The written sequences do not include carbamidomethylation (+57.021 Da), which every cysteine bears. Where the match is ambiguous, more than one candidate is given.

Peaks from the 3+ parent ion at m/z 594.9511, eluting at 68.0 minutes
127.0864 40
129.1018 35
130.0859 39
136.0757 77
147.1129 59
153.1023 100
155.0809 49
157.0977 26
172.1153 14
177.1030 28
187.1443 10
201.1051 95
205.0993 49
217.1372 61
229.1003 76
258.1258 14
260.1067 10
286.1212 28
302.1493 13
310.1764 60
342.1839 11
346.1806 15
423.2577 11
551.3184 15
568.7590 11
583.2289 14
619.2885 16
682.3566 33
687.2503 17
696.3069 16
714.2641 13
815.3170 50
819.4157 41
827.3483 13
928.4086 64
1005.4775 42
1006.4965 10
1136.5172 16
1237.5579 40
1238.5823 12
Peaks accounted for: 127.0864 (int GP-CO), 129.1018 (y1-H2O), 130.0859 (y1-NH3), 136.0757 (Y immonium), 147.1129 (y1), 155.0809 (int GP), 177.1030 (a2), 201.1051 (int PM-CO), 205.0993 (b2), 229.1003 (int PM), 260.1067 (int MQ), 286.1212 (int GPM), 302.1493 (b3), 310.1764 (y2), 342.1839 (int PMI), 346.1806 (int MIT), 423.2577 (y3), 551.3184 (y4), 568.7590 (y9(2+)), 619.2885 (y10(2+)), 682.3566 (y5), 819.4157 (y6), 1005.4775 (y8), 1136.5172 (y9), 1237.5579 (y10)
Assignment: FGPMITMADHMQIYK
Est. probability: 99%
Mods: none
Elemental formula: C80H123N19O21S3
Theoretical neutral mass: 1781.8303 Da
Share of listed intensity explained: 68%
Precursor neutral mass: 1781.831 Da

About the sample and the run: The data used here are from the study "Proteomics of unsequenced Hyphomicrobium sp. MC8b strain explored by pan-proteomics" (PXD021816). The origin of the sample is Hyphomicrobium sp. MC8b. Cell pellets lysed in LDS buffer with bead beating; short SDS-PAGE, single gel band in-gel trypsin digestion; nanoLC C18 90-min gradient on Q Exactive HF, Top20 data-dependent HCD, label-free quantification. Sample conditions: strain: MC8b; material: cells; medium: mineral minimal medium; time: exponential phase; genome: PRJEB40967. enzyme=trypsin. The instrument used was Q Exactive HF.